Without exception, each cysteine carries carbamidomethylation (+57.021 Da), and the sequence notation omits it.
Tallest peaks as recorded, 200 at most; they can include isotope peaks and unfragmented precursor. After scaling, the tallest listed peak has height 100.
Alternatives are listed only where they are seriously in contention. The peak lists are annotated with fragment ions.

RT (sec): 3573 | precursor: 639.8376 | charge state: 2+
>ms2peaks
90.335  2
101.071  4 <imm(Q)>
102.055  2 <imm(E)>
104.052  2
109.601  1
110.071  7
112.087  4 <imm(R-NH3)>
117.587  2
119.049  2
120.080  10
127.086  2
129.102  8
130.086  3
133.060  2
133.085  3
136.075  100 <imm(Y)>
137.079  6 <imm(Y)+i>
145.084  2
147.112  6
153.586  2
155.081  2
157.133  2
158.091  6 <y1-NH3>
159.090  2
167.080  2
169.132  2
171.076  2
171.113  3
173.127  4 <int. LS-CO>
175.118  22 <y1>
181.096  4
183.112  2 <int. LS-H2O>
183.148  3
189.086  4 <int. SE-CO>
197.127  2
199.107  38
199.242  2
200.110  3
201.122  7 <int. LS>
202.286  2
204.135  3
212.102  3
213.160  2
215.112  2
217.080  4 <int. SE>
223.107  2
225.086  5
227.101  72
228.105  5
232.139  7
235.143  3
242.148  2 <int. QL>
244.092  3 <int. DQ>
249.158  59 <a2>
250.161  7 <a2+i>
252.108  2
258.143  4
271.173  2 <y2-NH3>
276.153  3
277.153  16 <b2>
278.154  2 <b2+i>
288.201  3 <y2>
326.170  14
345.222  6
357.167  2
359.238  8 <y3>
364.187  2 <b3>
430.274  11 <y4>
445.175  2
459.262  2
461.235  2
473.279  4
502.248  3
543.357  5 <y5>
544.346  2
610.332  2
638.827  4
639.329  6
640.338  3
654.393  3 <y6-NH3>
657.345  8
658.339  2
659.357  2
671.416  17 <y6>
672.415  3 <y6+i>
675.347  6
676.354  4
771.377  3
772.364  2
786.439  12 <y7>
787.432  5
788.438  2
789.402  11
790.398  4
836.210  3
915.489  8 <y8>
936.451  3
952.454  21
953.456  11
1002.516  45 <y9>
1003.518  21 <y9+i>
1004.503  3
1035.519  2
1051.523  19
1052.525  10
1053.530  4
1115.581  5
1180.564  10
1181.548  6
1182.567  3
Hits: {"YLSEDQLAALR": "confident, 99%"}
Modified residues: none
Explained intensity: 47%
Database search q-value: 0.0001
Precursor neutral mass: 1277.661 Da

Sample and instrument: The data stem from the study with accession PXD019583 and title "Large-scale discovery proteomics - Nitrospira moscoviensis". Derived from Nitrospira moscoviensis. The sample: run type: fraction series; strain: M-1; genome: NZ_CP011801.1; material: cells; medium: NOB mineral salts medium with nitrite; setting: membrane bioreactor, steady state; extract: soluble protein fraction, high pH reversed-phase fractionated; fraction: high pH fraction 4. Proteins were digested with trypsin. Source instrument: Q Exactive.